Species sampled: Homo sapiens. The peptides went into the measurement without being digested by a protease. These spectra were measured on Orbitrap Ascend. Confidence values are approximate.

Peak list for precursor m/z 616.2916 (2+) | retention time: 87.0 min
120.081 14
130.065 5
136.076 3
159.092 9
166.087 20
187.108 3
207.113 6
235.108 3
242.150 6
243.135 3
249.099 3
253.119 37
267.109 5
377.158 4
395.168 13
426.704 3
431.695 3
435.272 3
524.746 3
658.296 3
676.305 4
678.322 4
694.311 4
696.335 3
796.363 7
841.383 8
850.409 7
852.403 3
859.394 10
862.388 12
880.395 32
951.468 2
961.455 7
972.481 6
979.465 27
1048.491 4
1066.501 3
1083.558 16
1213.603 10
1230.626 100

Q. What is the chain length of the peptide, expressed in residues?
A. The peptide is 10 residues long.

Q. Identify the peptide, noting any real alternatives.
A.
- EHQPTTWVSF, probability 0.99

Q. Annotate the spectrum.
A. Imm-F (120.081) | Imm-W (159.092) | y1 (166.087) | internal VS (187.108) | y2-H2O (235.108) | b2-H2O (249.099) | y2 (253.119) | b2 (267.109) | b3-H2O (377.158) | b3 (395.168) | b7-H2O^2 (431.695) | b9-H2O^2 (524.746) | b6-H2O (676.305) | b6 (694.311) | a7 (852.403) | b7-H2O (862.388) | b7 (880.395) | a8 (951.468) | b8-H2O (961.455) | b8 (979.465) | b9-H2O (1048.491) | b9 (1066.501)

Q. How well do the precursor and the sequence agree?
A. m/z (calc) = 616.2907; error = +1.4 ppm.

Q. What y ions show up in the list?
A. y1 and y2.

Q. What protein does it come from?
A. Dolichyl-diphosphooligosaccharide--protein glycosyltransferase subunit STT3B (STT3B, Q8TCJ2), residues 405 to 414.

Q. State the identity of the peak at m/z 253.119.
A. The annotation at m/z 253.119 is y2, which stands for the last 2 residues (SF), charge 1+.